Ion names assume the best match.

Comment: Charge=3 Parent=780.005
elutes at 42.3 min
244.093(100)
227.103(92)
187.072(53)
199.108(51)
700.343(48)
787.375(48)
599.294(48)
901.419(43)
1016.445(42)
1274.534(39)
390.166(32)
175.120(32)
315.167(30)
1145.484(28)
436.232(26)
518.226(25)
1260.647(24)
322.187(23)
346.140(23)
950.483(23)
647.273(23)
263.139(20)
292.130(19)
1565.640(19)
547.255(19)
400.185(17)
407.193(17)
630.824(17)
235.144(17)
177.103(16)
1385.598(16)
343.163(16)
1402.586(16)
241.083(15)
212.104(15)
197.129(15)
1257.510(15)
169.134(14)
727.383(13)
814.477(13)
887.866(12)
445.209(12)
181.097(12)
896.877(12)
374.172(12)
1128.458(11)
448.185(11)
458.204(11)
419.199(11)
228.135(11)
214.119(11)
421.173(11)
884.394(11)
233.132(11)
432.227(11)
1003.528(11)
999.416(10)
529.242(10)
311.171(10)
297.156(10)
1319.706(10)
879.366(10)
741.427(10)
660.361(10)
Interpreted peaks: y1 +R (175.120) | y2 +F (322.187) | y3 +N (436.232) | y4 +Y (599.294) | y5 +T (700.343) | y6 +S (787.375) | y7 +N (901.419) | y8 +D (1016.445) | y9 +E (1145.484) | y10 +E (1274.534) | y11 +Q (1402.586) | y12 +Y (1565.640) | b2 +DA (187.072) | b3 +G (244.093) | b4 +V (343.163) | b5 +G (400.185) | b6 +F (547.255) | y3-NH3 (419.199) | y7-NH3 (884.394) | y8-NH3 (999.416) | y9-NH3 (1128.458) | y10-NH3 (1257.510) | y14-NH3++ (887.866) | b6-H2O (529.242) | a4 (315.167) | int. PE-CO (199.108) | int. GVG (214.119) | int. PE (227.103) | int. AGV (228.135) | int. YQ (292.130) | int. FPE (374.172) | int. PEY (390.166) | int. EYQ (421.173) | int. PEYQ (518.226) | int. PEYQE (647.273)
Candidate: DAGVGFPEYQEEDNSTYNFR
How sure: 99%
Mods: none; Formula: C102H140N26O38; Theoretical neutral mass: 2336.9822 Da; Explained intensity: 71%; Backbone bonds with an ion: 17 of 19; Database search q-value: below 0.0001; Taxon: Mus musculus; Residues whose order the peaks leave open: D1-A2, P7-E8

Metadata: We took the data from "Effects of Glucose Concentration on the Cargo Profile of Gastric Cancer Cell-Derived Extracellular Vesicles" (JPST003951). Sample organism: Mus musculus. Conditions of this sample: strain: GAN-KP gastric cancer cells; material: extracellular vesicles from conditioned medium. The proteins were cleaved with trypsin. Data were collected on Q Exactive.